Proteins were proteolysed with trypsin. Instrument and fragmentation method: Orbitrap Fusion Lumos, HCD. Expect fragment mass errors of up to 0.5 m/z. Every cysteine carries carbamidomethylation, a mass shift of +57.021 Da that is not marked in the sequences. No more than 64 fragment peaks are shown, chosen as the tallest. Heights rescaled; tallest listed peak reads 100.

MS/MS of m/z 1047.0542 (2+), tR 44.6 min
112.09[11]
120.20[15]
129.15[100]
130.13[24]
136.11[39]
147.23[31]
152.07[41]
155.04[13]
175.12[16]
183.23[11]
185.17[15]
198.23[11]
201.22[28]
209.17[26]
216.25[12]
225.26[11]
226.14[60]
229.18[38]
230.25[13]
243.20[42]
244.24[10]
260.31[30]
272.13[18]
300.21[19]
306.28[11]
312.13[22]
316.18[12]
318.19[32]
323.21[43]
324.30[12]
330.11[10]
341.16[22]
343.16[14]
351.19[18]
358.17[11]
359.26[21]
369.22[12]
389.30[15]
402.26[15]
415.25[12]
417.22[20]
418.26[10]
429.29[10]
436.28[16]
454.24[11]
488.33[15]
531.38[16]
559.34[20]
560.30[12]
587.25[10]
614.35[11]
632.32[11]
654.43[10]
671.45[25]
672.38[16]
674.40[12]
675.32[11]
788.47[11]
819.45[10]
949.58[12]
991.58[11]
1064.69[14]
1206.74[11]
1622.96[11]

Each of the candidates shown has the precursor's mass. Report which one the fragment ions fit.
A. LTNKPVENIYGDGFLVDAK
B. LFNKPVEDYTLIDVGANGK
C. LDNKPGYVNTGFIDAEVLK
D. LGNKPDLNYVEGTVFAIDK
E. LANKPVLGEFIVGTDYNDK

C, which is LDNKPGYVNTGFIDAEVLK. Match counts for b and y ions: 3 for A, 3 for B, 12 for C, 1 for D and 3 for E.

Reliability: very high
Explained peaks:
y(1)	147.23
y(2)	260.31
y(3)	359.26
y(4)	488.33
y(5)	559.34
y(6)	674.40
y(9)	991.58
y(11)	1206.74
y(15)	1622.96
b(2)	229.18
b(3)	343.16
b(7)	788.47
y(1)-18	129.15
y(2)-17	243.20
y(3)-18	341.16
b(4)-17	454.24
a(2)	201.22
F immonium	120.20
Y immonium	136.11